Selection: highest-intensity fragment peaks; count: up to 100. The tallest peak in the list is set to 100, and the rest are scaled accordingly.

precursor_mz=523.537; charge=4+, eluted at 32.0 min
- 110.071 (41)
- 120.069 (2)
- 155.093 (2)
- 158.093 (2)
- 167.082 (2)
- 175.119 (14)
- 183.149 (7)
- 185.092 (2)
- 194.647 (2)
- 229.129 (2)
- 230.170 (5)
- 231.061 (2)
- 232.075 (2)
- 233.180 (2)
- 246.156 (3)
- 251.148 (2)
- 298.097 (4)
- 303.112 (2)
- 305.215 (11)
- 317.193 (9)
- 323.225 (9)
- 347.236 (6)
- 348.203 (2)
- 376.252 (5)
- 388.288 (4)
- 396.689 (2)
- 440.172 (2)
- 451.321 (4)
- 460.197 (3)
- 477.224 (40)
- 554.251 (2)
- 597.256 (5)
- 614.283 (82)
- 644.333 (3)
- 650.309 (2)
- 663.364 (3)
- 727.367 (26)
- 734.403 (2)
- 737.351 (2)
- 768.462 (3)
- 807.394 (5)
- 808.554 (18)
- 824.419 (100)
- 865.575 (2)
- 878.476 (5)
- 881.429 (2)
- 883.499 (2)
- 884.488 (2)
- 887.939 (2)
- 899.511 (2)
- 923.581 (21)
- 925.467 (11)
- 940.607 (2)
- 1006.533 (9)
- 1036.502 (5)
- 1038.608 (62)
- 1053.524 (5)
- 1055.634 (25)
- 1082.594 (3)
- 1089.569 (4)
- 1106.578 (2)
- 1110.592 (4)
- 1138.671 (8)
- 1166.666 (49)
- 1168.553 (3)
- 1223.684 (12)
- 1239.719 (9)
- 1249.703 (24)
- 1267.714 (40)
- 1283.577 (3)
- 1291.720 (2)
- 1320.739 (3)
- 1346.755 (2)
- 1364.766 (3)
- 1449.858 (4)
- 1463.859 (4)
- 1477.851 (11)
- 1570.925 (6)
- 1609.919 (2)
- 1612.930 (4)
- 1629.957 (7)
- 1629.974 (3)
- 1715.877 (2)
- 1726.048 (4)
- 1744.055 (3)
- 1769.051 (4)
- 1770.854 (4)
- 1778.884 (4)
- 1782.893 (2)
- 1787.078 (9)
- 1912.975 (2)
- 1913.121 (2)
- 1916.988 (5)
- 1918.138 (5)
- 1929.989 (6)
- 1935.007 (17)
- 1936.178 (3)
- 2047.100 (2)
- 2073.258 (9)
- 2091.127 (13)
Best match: [+304.2071]-AK[+304.2071]DDQTPLHC[+57.0215]AAR, very high
Calculated monoisotopic mass: 2090.1188 Da; Intensity explained: 73%; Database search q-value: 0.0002; Protein match: Ankyrin 1 (Ank1, A0A8I5ZJ94); Residues: 500-512; Species: Rattus norvegicus; Observed mass: 2090.119 Da; Residues the ladder does not order: none
Explained peaks:
| m/z | ion |
|---|---|
| 110.071 | Imm-H |
| 158.093 | y1-NH3 |
| 175.119 | y1 |
| 229.129 | y2-NH3 |
| 231.061 | internal-DD |
| 232.075 | internal-C[+57.0215]A |
| 246.156 | y2 |
| 251.148 | internal-LH |
| 298.097 | internal-HC[+57.0215] |
| 303.112 | internal-C[+57.0215]AA |
| 305.215 | intact tag |
| 317.193 | y3 |
| 348.203 | internal-PLH |
| 376.252 | b1 |
| 440.172 | internal-HC[+57.0215]AA |
| 460.197 | y4-NH3 |
| 477.224 | y4 |
| 597.256 | y5-NH3 |
| 614.283 | y5 |
| 650.309 | internal-PLHC[+57.0215]AA |
| 663.364 | internal-K[+304.2071]DD |
| 727.367 | y6 |
| 807.394 | y7-NH3 |
| 808.554 | b2 |
| 824.419 | y7 |
| 923.581 | b3 |
| 925.467 | y8 |
| 1036.502 | y9-NH3 |
| 1038.608 | b4 |
| 1053.524 | y9 |
| 1138.671 | a5 |
| 1166.666 | b5 |
| 1168.553 | y10 |
| 1239.719 | a6 |
| 1249.703 | b6-H2O |
| 1267.714 | b6 |
| 1283.577 | y11 |
| 1346.755 | b7-H2O |
| 1364.766 | b7 |
| 1449.858 | a8 |
| 1477.851 | b8 |
| 1715.877 | y12 |
| 2091.127 | precursor |

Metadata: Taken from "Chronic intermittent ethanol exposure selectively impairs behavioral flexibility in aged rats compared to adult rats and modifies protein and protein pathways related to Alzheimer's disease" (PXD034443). Sample organism: Rattus norvegicus. Conditions of this sample: material: hippocampus; time: young adult (8 weeks old at start); tmt mix: ethanol gavage and water gavage rats; fraction: 2. Digestion: trypsin. Tandem mass spectra were obtained on Q Exactive HF.